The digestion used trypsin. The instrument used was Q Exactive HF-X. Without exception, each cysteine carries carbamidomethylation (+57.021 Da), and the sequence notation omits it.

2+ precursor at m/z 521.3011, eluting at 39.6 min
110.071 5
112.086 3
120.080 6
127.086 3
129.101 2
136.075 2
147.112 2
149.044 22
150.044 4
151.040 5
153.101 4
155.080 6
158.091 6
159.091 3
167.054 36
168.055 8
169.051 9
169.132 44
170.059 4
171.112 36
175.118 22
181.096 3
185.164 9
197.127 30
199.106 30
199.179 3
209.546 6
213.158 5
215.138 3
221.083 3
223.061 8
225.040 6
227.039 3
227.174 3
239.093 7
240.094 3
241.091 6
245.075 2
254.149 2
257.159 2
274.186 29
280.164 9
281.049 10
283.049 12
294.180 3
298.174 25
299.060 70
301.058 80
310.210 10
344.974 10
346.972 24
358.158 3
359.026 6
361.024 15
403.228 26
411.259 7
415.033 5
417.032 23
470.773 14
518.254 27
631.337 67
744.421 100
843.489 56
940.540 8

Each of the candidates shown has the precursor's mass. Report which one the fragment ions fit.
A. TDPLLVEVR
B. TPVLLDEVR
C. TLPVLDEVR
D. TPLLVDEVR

The peptide is TPVLLDEVR (B). Matched b and y ions stand at 5 for A, 12 for B, 9 for C and 8 for D.

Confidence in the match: 99%
Fragment annotation: {"175.118": "y1", "274.186": "y2", "403.228": "y3", "518.254": "y4", "631.337": "y5", "744.421": "y6", "843.489": "y7", "940.540": "y8", "470.773": "y8(2+)", "199.106": "b2", "298.174": "b3", "411.259": "b4", "158.091": "y1-NH3", "257.159": "y2-NH3", "181.096": "b2-H2O", "280.164": "b3-H2O", "171.112": "a2", "169.132": "internal PV-CO", "185.164": "internal VL-CO", "197.127": "internal PV", "199.179": "internal LL-CO", "213.158": "internal VL", "227.174": "internal LL", "245.075": "internal DE", "310.210": "internal PVL", "358.158": "internal LDE", "112.086": "immonium R-NH3"}